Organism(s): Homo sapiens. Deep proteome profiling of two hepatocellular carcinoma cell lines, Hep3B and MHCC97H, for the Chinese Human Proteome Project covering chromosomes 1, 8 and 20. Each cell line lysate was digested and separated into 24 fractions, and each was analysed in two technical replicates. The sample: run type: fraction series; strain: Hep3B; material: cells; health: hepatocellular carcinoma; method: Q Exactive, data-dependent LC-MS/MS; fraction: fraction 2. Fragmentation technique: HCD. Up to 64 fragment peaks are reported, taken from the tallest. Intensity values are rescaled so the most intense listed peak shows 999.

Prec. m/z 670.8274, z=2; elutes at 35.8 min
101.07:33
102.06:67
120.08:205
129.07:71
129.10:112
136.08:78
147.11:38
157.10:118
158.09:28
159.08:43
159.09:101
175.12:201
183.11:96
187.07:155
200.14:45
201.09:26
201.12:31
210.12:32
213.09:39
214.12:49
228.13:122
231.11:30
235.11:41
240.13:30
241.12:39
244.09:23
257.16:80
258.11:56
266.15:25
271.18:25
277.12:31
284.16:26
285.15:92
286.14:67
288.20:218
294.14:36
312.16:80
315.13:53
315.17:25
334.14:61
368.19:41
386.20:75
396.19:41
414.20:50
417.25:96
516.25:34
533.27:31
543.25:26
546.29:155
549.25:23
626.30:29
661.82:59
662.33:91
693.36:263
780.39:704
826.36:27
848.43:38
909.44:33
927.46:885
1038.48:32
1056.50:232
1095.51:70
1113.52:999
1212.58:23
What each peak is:
| m/z | ion |
|---|---|
| 1113.52 | y9 |
| 927.46 | y7 |
| 780.39 | y6 |
| 693.36 | y5 |
| 1056.50 | y8 |
| 288.20 | y2 |
| 120.08 | immonium F |
| 175.12 | y1 |
| 546.29 | y4 |
| 187.07 | int GE |
| 228.13 | b3 |
| 157.10 | int GV |
| 129.10 | int GV-28 |
| 417.25 | y3 |
| 285.15 | b4 |
| 662.33 | prec-18(2+) 13C |
| 257.16 | a4 |
| 386.20 | a5 |
| 129.07 | b2 |
| 1095.51 | y9-18 |
| 286.14 | int VGE |
| 102.06 | immonium E |
| 334.14 | int GEF |
| 661.82 | prec-18(2+) |
| 414.20 | b5 |
| 214.12 | int GVG |
| 200.14 | a3 |
| 159.08 | int GE-28 |
| 235.11 | int FS |
| 396.19 | b5-18 |
| 909.44 | y7-18 |
| 101.07 | a2 |
| 1038.48 | y8-18 |
| 210.12 | b3-18 |
| 277.12 | int EF |
| 626.30 | y11-18(2+) |
| 158.09 | y1-17 |
| 543.25 | b6-18 |
| 271.18 | y2-17 |
| 1212.58 | y10 |
Candidate: AGVGEFSFEEIR (confidence 99%)
Formula: C60H89N15O20
Calculated monoisotopic mass: 1339.6408 Da
Mass error: -0.4 ppm
Share of listed intensity explained: 85%
Bonds covered: 10 of 11
Source protein: Mitotic checkpoint serine/threonine-protein kinase BUB1 beta (BUB1B, O60566)
Precursor neutral mass: 1339.640 Da
Stretches of unproven order: A1-G2